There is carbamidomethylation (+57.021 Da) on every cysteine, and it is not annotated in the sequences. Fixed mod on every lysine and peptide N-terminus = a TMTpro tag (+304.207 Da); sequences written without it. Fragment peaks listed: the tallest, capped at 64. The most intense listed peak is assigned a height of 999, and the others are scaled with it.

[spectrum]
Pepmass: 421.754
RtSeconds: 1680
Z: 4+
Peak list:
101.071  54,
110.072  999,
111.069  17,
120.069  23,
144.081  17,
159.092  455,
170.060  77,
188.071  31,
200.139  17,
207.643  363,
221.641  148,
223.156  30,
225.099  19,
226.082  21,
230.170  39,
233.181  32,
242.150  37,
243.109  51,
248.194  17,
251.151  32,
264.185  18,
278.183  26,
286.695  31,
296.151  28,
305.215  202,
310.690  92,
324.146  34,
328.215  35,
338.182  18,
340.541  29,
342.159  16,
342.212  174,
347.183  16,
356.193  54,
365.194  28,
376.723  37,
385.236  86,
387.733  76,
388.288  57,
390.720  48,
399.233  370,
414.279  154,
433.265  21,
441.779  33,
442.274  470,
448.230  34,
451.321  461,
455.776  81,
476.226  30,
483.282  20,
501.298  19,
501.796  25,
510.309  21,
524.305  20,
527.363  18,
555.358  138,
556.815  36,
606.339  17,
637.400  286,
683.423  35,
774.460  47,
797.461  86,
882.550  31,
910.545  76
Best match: HLQNLHWK
Confidence: 99%
Other contenders: none in contention
Molecular formula: C66[13C]14H124N18[15N]4O17; Calculated mass: 1682.9866 Da; Matched intensity: 80%; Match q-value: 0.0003; Protein match: tRNA (guanine(27)-N(2))-dimethyltransferase (TRMT1L, Q7Z2T5); Position in protein: 140-147; Stretches of unproven order: none
Assigned peaks: 101.07 immonium Q, 110.07 immonium H, 159.09 immonium W, 221.64 b1++, 242.15 internal-LQ, 243.11 internal-QN, 251.15 y5++++, 278.18 b2++, 296.15 internal-HW-CO, 305.22 tag ion, 310.69 y2-NH3++, 324.15 internal-HW, 342.21 b3++, 356.19 internal-LQN, 365.19 internal-NLH, 387.73 y3++, 390.72 b4-NH3++, 399.23 b4++, 414.28 a1, 442.27 b1, 451.32 y1, 455.78 b5++, 501.30 y5++, 524.31 b6++, 527.36 a2, 555.36 b2, 556.82 y6-NH3++, 637.40 y2, 683.42 b3, 774.46 y3, 797.46 b4, 882.55 a5, 910.55 b5

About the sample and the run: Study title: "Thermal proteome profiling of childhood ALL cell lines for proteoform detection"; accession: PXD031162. Organism of origin: Homo sapiens. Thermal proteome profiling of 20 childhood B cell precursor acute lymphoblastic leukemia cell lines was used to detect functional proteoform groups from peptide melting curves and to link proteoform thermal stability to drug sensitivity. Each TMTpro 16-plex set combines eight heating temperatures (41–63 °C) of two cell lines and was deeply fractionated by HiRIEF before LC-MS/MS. Experimental condition: material: cells; health: childhood B cell precursor acute lymphoblastic leukemia; extract: soluble protein after heat treatment; fraction: 57. Protease for the digest: trypsin. Spectra were recorded on Q Exactive HF using HCD fragmentation.